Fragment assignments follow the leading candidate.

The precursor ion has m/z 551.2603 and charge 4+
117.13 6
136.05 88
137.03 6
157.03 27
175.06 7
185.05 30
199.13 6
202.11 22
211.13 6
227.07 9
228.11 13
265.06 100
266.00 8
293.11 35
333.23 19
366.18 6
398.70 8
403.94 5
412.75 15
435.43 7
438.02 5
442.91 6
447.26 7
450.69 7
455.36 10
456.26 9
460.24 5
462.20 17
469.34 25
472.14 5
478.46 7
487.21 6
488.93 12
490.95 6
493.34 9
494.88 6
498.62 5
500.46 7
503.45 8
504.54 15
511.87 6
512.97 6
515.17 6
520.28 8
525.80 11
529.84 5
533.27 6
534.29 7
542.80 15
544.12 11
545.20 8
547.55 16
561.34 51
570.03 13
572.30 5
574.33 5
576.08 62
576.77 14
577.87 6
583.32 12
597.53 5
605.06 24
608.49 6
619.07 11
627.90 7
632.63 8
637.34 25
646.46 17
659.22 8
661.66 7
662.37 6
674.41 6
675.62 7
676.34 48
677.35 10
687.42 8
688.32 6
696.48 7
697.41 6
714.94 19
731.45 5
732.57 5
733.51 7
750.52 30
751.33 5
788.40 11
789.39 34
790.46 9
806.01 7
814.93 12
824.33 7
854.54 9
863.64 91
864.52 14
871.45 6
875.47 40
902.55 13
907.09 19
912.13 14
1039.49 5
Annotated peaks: {"175.06": "y1 +R", "333.23": "y3 +TG", "462.20": "y4 +E", "561.34": "y5 +V", "676.34": "y6 +D", "789.39": "y7 +I", "902.55": "y8 +L", "1039.49": "y9 +H", "520.28": "y9 2+", "646.46": "y11 2+ +HD", "714.94": "y12 2+ +H", "750.52": "y13 2+ +A", "814.93": "y14 2+ +E", "863.64": "y15 2+ +P", "576.08": "y15 3+", "907.09": "y16 2+ +S", "605.06": "y16 3+", "293.11": "b2 +YE", "574.33": "b5 +PSP", "854.54": "y15-H2O 2+", "265.06": "a2", "637.34": "y11-H2O 2+ or y17 3+", "136.05": "Y immonium", "677.35": "y6 13C", "790.46": "y7 13C"}
Sequences that fit:
#1 YEPSPEAHHDHLIDVETGR: 0.99
Elemental formula: C95H140N28O33
Error: -0.8 ppm
Bonds covered: 15 of 18
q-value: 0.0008
Protein match: Transcriptional repressor (N4G62_08835, A0ABU5LQX5)
Order not fixed by the main ion series: Y1-E2, H9-D10, T17-G18

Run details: The study covers Rhizobium sp. Leaf68 and Sphingomonas sp. Leaf257. Digestion: trypsin. Instrument: Orbitrap Fusion, HCD. MS2 resolution: low (0.5 m/z tolerance).